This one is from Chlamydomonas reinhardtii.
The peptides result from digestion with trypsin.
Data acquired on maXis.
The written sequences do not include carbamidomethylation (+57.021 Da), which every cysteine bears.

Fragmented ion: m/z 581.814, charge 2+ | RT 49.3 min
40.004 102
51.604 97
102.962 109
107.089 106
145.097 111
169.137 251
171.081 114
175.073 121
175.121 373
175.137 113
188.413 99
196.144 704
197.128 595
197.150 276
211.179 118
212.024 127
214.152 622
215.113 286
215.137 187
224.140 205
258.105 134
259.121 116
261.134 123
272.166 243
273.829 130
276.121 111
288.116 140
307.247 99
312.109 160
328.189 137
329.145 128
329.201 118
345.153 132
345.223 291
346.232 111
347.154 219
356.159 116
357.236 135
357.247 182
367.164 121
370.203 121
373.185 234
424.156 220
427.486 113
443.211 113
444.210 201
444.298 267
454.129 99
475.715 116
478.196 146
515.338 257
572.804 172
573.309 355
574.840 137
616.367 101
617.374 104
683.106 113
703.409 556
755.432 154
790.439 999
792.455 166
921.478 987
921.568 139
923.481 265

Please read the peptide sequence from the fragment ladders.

Precursor: m/z 581.814; charge: 2+; neutral mass: 1161.613 Da.

y series read C-terminus first; origin at water plus a proton (19.018):
y1 175.121: +156.103 = R
y3 345.223: +170.102 = a gap that could be A + V, or G + L/I
y4 444.298: +99.075 = V
y5 515.338: +71.040 = A
y6 616.367: +101.029 = T
y7 703.409: +87.042 = S
y8 790.439: +87.030 = S
y9 921.478: +131.039 = M
Step from the final y ion to the whole peptide (MH+): 241.14 = a gap that could be L/I + Q

From these steps alone: [241.14]MSSTAV[170.102]R.

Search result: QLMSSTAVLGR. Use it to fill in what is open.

QL accounts for the 241.14 gap (calc. 241.143).
LG accounts for the 170.102 gap (calc. 170.106).
Peptide mass: 1161.618 Da (calculated).

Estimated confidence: almost certain
Labelled peaks: {"y1": 175.12, "y3": 345.22, "y4": 444.30, "y5": 515.34, "y6": 616.37, "y7": 703.41, "y8": 790.44, "y9": 921.48, "b3": 373.19, "y2-NH3": 215.11, "b2-H2O": 224.14, "b3-NH3": 356.16, "a2": 214.15, "parent-H2O^2+": 572.80, "parent-NH3^2+": 573.31, "internal-SS": 175.07, "internal-SSTA": 347.15}